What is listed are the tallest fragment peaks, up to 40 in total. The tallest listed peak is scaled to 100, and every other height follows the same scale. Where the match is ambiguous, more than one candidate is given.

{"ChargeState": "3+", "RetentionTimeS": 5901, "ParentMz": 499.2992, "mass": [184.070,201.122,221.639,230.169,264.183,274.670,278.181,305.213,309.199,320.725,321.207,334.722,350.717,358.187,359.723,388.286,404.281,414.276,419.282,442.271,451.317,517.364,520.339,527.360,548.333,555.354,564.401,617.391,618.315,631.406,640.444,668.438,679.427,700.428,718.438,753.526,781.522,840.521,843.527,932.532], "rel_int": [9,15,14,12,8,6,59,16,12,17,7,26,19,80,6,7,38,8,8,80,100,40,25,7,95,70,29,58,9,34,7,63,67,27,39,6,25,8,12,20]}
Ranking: {"[+304.2071]-HLLLPS[+79.9663]K[+304.2071]": "very strong, 99%"}
Mods: a TMTpro tag on the N-terminus, phosphorylation on S6 and a TMTpro tag on K7
Molecular formula: C54[13C]14H117N12[15N]4O18P
Calculated monoisotopic mass: 1494.8820 Da
Precursor mass error: -4.2 ppm
Intensity explained: 56%
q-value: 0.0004
Neutral mass: 1494.876 Da
Order taken from the database: none
Matched peaks: y1 +K[+304.2071] (451.317), y2 +S[+79.9663] (618.315), y3^2 +P (358.187), b1 +[+304.2071]-H (442.271), b1^2 (221.639), b2 +L (555.354), b2^2 (278.181), b3 +L (668.438), b3^2 (334.722), b4 +L (781.522), y2-H3PO4 (520.339), y3-H3PO4 (617.391), y3-H3PO4^2 (309.199), a1 (414.276), a2 (527.360), a3 (640.444), a4 (753.526), tag ion (305.213)

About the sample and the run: Recorded for this sample: fraction: 1. Cleaved with trypsin. These are HCD spectra.